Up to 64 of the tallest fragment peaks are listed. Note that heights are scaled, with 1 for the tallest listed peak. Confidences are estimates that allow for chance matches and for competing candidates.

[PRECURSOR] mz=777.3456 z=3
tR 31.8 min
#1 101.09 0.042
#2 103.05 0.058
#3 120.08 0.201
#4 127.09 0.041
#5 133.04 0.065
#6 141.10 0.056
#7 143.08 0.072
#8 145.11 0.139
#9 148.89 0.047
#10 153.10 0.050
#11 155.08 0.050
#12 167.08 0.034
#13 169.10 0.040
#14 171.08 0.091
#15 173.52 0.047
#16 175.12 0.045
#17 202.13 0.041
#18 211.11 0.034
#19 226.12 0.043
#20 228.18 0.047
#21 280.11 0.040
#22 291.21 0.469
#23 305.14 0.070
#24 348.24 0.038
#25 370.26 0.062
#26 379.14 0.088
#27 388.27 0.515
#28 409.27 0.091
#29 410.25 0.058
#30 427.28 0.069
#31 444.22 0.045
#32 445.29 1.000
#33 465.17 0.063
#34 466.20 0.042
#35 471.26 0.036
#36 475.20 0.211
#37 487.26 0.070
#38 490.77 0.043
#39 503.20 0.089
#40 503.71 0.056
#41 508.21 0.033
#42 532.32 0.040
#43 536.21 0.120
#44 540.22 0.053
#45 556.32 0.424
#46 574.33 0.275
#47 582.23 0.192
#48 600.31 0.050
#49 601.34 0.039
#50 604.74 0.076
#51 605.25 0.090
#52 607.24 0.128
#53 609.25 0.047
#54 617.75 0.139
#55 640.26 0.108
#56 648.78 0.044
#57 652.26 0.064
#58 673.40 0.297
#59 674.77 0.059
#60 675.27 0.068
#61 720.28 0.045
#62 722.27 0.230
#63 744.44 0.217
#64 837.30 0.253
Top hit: (+144.10)-C(+57.02)C(+57.02)AADDK(+114.03)EAC(+57.02)FAVEGPK(+144.10), probability 0.90
Molecular formula: C91[13C]6H152N24[15N]2O34S3
Theoretical neutral mass: 2329.0268 Da
Mass error: -5.1 ppm
From protein: Albumin (ALB, P02769)
Order taken from the database: E8-A9
Matched peaks:
ion	m/z
imm F	120.08
int GP-CO	127.09
imm C(cam)	133.04
int AA	143.08
cleaved tag	145.11
int GP	155.08
y1	291.21
b1	305.14
y2-H2O	370.26
int AC(+57.02)F	379.14
y2	388.27
y3-H2O	427.28
y3	445.29
b2	465.17
a3	508.21
b3	536.21
b7(2+)	540.22
y4-H2O	556.32
y4	574.33
b4	607.24
b9(2+)	640.26
y5	673.40
b10(2+)	720.28
b5	722.27
y6	744.44
b6	837.30

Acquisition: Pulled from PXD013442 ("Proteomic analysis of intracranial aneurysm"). The sample was prepared from Homo sapiens. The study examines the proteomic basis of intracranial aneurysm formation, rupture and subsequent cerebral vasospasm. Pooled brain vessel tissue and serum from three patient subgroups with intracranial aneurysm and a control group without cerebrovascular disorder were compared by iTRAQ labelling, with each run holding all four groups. Sample details: material: brain vessel tissue; groups in itraq mix: control and three intracranial aneurysm subgroups (pooled). Cleavage enzyme: trypsin. The peptide ions were fragmented by HCD; the mass spectrometer was LTQ Orbitrap.